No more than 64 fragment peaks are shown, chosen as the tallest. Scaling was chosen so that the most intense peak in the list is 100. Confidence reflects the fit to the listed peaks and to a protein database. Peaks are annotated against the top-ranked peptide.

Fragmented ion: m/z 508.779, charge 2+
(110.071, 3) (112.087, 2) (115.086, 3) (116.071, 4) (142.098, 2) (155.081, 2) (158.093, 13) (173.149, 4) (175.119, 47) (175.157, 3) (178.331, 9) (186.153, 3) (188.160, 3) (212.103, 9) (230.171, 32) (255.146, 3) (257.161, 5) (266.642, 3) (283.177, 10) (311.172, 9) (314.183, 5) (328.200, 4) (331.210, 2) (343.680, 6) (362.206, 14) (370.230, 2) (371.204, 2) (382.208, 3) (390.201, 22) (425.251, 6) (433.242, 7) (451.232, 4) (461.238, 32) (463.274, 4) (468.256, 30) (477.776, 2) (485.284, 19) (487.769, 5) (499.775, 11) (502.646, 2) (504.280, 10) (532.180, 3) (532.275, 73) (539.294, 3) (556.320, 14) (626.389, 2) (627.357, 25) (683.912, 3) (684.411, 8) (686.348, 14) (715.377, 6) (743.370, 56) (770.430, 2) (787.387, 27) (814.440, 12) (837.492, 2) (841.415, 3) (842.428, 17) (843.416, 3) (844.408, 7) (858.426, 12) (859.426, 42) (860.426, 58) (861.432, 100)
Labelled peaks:
m/z 175.12: y1+
m/z 331.21: y3+
m/z 485.28: y5+
m/z 556.32: y6+
m/z 627.36: y7+
m/z 314.18: y7++
m/z 390.20: b1+
m/z 461.24: b2+
m/z 532.28: b3+
m/z 686.35: b5+
m/z 743.37: b6+
m/z 158.09: y1-NH3+
m/z 257.16: y2-NH3+
m/z 371.20: y4-NH3+
m/z 468.26: y5-NH3+
m/z 539.29: y6-NH3+
m/z 362.21: a1+
m/z 433.24: a2+
m/z 504.28: a3+
m/z 715.38: a6+
m/z 499.78: p-H2O++
m/z 155.08: int. PG
m/z 212.10: int. PGG
m/z 311.17: int. PGGV
m/z 112.09: imm R-NH3
m/z 230.17: intact tag
Match: (tmt)-C(cam)AAPGGVR (confidence 0.99)
Mods: a TMT 6/10/11-plex tag on the N-terminus and carbamidomethylation on C1; Elemental formula: C39[13C]4H74N13[15N]O12S; Theoretical neutral mass: 1015.5436 Da; Cleavages seen: 6 of 7; From protein: 182 kDa tankyrase-1-binding protein (TNKS1BP1, Q9C0C2); Protein positions: 136-143; Taxon: Homo sapiens; Stretches of unproven order: P4-G5

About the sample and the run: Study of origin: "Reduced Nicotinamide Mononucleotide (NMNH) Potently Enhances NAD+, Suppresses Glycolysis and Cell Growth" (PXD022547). Organism: Homo sapiens. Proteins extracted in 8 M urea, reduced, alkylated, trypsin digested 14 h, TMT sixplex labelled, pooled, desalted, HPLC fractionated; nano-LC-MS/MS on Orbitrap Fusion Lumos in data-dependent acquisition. Sample details: material: cultured cells. For digestion, trypsin was used. These are HCD spectra acquired on Orbitrap Fusion Lumos.